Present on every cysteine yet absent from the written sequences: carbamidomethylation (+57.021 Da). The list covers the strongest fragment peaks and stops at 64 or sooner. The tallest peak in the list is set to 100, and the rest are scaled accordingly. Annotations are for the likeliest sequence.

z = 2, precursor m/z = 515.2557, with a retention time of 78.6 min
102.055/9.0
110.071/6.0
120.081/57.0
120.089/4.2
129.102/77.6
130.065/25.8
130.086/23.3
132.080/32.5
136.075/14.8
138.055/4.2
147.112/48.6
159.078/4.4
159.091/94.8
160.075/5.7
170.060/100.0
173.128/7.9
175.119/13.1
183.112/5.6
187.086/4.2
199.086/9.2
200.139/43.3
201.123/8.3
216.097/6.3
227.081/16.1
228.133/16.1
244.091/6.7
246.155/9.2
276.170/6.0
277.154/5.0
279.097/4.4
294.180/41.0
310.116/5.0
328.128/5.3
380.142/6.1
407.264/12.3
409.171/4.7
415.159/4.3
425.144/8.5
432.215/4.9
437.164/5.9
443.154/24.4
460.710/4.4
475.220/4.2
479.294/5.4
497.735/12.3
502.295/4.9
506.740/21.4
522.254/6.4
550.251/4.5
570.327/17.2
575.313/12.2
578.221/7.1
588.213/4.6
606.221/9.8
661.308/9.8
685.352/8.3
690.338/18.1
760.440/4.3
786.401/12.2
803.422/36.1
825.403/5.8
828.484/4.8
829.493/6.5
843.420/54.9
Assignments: 147.11 -> y1 +K | 294.18 -> y2 +F | 407.26 -> y3 +L | 570.33 -> y4 +Y | 685.35 -> y5 +D | 786.40 -> y6 +T | 843.42 -> y7 +G | 129.10 -> y1-H2O | 130.09 -> y1-NH3 | 276.17 -> y2-H2O | 277.15 -> y2-NH3 | 506.74 -> precursor-NH3²⁺ | 380.14 -> internal TDY | 437.16 -> internal GTDY | 120.08 -> Imm-F | 136.08 -> Imm-Y | 159.09 -> Imm-W
Likeliest peptide: WGTDYLFK
Match confidence: 0.99
Mass error: +0.1 ppm; Explained intensity: 47%; Protein's organism: Marchantia polymorpha

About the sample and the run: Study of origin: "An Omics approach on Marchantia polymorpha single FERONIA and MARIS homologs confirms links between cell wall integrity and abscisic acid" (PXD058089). The biological source of the sample is Marchantia polymorpha. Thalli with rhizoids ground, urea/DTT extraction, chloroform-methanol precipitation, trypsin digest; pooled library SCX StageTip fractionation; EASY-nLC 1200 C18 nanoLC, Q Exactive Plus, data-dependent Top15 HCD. Conditions of this sample: run type: fraction series; material: thallus with rhizoids; pooled conditions: Tak-1, Tak-2, Mpfer-1, Mpmri-1; extract: strong cation exchange fractionation; fraction: SCX fraction 8. Enzymatic digestion was performed using trypsin. MS instrument: Q Exactive Plus | fragmentation: HCD.